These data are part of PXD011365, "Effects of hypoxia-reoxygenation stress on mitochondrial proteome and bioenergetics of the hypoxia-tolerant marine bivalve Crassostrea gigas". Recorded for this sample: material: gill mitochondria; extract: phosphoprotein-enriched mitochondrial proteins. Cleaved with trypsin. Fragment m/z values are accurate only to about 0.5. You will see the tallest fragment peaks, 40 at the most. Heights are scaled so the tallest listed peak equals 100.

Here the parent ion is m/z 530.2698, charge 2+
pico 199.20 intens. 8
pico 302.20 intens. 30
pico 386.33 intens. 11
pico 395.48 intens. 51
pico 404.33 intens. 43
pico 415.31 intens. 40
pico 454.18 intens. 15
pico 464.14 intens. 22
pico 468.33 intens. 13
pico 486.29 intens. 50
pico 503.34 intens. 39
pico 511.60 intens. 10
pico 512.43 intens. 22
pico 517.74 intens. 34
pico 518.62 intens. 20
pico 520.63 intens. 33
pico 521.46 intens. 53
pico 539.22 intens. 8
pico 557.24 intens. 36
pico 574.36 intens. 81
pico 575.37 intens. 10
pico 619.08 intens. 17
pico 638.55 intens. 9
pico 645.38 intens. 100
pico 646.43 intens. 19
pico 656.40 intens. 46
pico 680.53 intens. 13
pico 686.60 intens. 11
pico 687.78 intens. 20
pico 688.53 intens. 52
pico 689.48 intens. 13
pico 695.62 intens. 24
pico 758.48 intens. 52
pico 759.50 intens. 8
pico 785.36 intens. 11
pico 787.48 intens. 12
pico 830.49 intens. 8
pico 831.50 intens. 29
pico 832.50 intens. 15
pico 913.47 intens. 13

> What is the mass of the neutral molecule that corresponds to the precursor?
1058.525 Da, obtained as 2 × (m/z − 1.00728).

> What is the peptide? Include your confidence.
1. DGELAAVEQK [confident, 99%]

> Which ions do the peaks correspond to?
302.20 = b3, 386.33 = y3-H2O, 404.33 = y3, 415.31 = b4, 468.33 = b5-H2O, 486.29 = b5, 503.34 = y4, 521.46 = p-H2O 2+, 539.22 = b6-H2O, 557.24 = b6, 574.36 = y5, 575.37 = y5 iso1, 645.38 = y6, 646.43 = y6 iso1, 656.40 = b7, 758.48 = y7, 759.50 = y7 iso1, 785.36 = b8, 913.47 = b9

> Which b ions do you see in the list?
b3, b4, b5, b6, b7, b8 and b9.

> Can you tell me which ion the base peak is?
At m/z 645.38: y6, corresponding to the last 6 residues (AAVEQK), charge 1+.

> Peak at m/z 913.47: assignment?
The peak at m/z 913.47 is b9: the first 9 residues (DGELAAVEQ), charge 1+.